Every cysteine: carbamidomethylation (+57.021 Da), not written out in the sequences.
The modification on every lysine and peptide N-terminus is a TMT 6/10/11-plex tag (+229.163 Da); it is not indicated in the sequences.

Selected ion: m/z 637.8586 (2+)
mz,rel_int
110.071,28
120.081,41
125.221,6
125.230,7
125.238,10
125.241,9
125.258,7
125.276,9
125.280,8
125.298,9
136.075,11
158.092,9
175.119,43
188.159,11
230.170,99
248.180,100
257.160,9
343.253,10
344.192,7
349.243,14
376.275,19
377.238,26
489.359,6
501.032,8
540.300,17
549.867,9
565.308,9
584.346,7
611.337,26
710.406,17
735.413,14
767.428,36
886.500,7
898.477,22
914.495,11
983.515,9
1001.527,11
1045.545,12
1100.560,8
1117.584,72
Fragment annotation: [(175.119, "y1 +R"), (565.308, "y5"), (735.413, "y7 +AV"), (898.477, "y8 +Y"), (377.238, "b1 +F"), (540.300, "b2 +Y"), (611.337, "b3 +A"), (710.406, "b4 +V"), (767.428, "b5 +G"), (914.495, "b6 +F"), (1001.527, "b7 +S"), (158.092, "y1-NH3"), (257.160, "y2-NH3"), (344.192, "y3-NH3"), (983.515, "b7-H2O"), (349.243, "a1"), (886.500, "a6"), (120.081, "F immonium"), (136.075, "Y immonium"), (230.170, "whole tag")]
Likeliest peptide: FYAVGFSVR (confident)
PTMs: only the fixed ones
Calculated monoisotopic mass: 1273.7022 Da
Error: +0.4 ppm
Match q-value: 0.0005
Source protein: Vitelline membrane outer layer protein 1 homolog (LOC115554655, A0A8C5BBU4)
Organism: Gadus morhua
Neutral mass: 1273.703 Da
Residues whose order the peaks leave open: none

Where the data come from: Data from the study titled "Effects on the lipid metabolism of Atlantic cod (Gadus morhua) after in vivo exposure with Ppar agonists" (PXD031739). The specimen is from Gadus morhua. The sample: material: liver. Digested with trypsin. Acquired on Q Exactive with HCD.